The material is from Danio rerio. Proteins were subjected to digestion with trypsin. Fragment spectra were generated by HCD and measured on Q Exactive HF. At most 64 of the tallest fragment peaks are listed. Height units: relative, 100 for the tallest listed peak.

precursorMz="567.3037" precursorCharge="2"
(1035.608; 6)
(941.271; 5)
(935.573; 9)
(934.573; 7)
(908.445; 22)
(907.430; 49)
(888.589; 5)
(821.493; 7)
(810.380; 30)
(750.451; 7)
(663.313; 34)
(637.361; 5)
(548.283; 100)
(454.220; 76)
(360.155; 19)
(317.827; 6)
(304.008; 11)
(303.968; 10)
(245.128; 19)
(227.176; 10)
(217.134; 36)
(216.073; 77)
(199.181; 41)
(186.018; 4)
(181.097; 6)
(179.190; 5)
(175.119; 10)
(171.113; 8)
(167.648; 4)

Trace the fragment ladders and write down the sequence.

Neutral precursor mass: 1132.593 Da, from m/z 567.3037 at charge 2+.

For the y series, read from the C-terminus and start from water plus a proton (19.018):
y1 175.119: +156.101 = R
y(n) 548.283: +373.164 = residues not identified by this step
y(n) 663.313: +115.030 = D
y(n) 810.380: +147.067 = F
y(n) 907.430: +97.050 = P
Delta mass, final y ion to intact peptide (MH+): 226.17 = maybe L/I + L/I

The steps fix {226.17}PFD{373.164}R, where a mass stands for residues that they leave open.

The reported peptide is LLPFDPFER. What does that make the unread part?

226.17 = LL (calculated 226.168)
373.164 = PFE (calculated 373.164)
Its calculated mass is 1132.592 Da, and the precursor gives 1132.593.

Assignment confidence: almost certain
Fragment annotation:
y1 +R: 175.119
y4 +PFE: 548.283
y5 +D: 663.313
y6 +F: 810.380
y7 +P: 907.430
y7++: 454.220
b2 +LL: 227.176
a2: 199.181
internal PF-CO: 217.134
internal PF: 245.128
internal PFD: 360.155